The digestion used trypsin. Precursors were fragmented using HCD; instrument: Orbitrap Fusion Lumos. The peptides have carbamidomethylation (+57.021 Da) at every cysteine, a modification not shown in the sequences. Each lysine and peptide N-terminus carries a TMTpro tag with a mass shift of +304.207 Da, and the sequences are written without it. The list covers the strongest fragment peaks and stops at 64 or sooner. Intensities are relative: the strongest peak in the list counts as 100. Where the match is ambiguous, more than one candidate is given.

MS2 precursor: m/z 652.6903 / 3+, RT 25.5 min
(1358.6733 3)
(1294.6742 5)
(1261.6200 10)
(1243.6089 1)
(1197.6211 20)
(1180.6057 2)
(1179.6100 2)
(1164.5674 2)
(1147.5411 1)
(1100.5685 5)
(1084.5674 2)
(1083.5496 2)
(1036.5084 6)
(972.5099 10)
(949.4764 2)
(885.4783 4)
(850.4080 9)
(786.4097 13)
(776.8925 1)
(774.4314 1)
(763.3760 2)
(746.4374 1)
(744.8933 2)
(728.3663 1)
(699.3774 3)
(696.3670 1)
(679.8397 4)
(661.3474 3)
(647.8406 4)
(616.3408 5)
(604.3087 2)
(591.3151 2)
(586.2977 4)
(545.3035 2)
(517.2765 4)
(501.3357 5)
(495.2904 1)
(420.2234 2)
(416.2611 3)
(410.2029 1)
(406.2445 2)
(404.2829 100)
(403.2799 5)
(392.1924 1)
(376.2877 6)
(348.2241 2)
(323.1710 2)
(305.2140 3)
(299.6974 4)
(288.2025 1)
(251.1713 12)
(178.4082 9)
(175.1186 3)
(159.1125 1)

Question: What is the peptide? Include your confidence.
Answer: VPPPPQSVSM[Oxidation]AEQLR - very high

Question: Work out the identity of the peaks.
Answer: [(175.1186, "y(1)"), (288.2025, "y(2)"), (305.2140, "whole tag"), (323.1710, "PPQ internal"), (376.2877, "a(1)"), (404.2829, "b(1)"), (410.2029, "PPQS internal"), (416.2611, "y(3)"), (420.2234, "PPPQ internal"), (501.3357, "b(2)"), (517.2765, "PPPPQ internal"), (545.3035, "y(4)"), (604.3087, "PPPPQS internal"), (616.3408, "y(5)"), (647.8406, "y(12)-CH4SO²⁺"), (679.8397, "y(12)²⁺"), (696.3670, "y(13)-CH4SO²⁺"), (699.3774, "y(6)-CH4SO"), (728.3663, "y(13)²⁺"), (744.8933, "y(14)-CH4SO²⁺"), (763.3760, "y(6)"), (776.8925, "y(14)²⁺"), (786.4097, "y(7)-CH4SO"), (850.4080, "y(7)"), (885.4783, "y(8)-CH4SO"), (949.4764, "y(8)"), (972.5099, "y(9)-CH4SO"), (1036.5084, "y(9)"), (1100.5685, "y(10)-CH4SO"), (1147.5411, "y(10)-NH3"), (1164.5674, "y(10)"), (1197.6211, "y(11)-CH4SO"), (1243.6089, "y(11)-H2O"), (1261.6200, "y(11)"), (1294.6742, "y(12)-CH4SO"), (1358.6733, "y(12)")]